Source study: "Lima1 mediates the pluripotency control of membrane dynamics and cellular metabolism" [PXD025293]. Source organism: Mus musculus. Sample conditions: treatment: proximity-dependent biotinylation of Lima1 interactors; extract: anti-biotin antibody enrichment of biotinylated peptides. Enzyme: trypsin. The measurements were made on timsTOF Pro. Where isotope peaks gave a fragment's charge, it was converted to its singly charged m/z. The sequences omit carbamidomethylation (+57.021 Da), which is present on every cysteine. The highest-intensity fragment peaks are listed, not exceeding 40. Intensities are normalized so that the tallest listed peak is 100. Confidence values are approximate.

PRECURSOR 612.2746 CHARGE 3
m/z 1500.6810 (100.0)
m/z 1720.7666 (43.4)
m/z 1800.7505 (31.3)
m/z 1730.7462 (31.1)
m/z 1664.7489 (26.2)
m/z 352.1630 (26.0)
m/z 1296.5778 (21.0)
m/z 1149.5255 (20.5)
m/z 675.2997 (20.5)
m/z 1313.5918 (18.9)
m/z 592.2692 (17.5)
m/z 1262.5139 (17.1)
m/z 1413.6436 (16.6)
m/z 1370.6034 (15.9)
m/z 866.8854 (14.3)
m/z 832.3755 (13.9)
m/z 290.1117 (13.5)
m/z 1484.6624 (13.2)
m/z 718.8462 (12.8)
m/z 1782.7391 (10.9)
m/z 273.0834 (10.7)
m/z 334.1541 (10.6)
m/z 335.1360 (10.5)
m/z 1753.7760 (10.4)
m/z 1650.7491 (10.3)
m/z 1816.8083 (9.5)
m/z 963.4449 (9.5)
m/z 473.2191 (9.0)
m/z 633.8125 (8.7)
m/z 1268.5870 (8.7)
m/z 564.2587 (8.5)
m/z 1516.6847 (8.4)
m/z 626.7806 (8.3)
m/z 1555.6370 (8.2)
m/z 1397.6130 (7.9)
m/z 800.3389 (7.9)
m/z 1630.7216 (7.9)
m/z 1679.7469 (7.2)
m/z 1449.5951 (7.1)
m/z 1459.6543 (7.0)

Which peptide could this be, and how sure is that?
NGYSM(+15.99)NHQVIHWFW
Confidence: near certain

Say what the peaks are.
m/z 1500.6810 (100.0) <y11>
m/z 1720.7666 (43.4) <y13>
m/z 1800.7505 (31.3) <?>
m/z 1730.7462 (31.1) <?>
m/z 1664.7489 (26.2) <?>
m/z 352.1630 (26.0) <y2>
m/z 1296.5778 (21.0) <?>
m/z 1149.5255 (20.5) <?>
m/z 675.2997 (20.5) <y4>
m/z 1313.5918 (18.9) <?>
m/z 592.2692 (17.5) <?>
m/z 1262.5139 (17.1) <?>
m/z 1413.6436 (16.6) <y10>
m/z 1370.6034 (15.9) <?>
m/z 866.8854 (14.3) <?>
m/z 832.3755 (13.9) <y12++>
m/z 290.1117 (13.5) <?>
m/z 1484.6624 (13.2) <?>
m/z 718.8462 (12.8) <?>
m/z 1782.7391 (10.9) <?>
m/z 273.0834 (10.7) <?>
m/z 334.1541 (10.6) <y2-H2O>
m/z 335.1360 (10.5) <b3>
m/z 1753.7760 (10.4) <?>
m/z 1650.7491 (10.3) <?>
m/z 1816.8083 (9.5) <?>
m/z 963.4449 (9.5) <?>
m/z 473.2191 (9.0) <?>
m/z 633.8125 (8.7) <y9++>
m/z 1268.5870 (8.7) <?>
m/z 564.2587 (8.5) <?>
m/z 1516.6847 (8.4) <?>
m/z 626.7806 (8.3) <?>
m/z 1555.6370 (8.2) <?>
m/z 1397.6130 (7.9) <?>
m/z 800.3389 (7.9) <?>
m/z 1630.7216 (7.9) <b13>
m/z 1679.7469 (7.2) <?>
m/z 1449.5951 (7.1) <?>
m/z 1459.6543 (7.0) <?>

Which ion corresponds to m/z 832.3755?
m/z 832.3755 corresponds to y12++, i.e. the last 12 residues (YSMNHQVIHWFW), charge 2+.

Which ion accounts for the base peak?
Peak at m/z 1500.6810, assigned y11: the last 11 residues (SMNHQVIHWFW), charge 1+.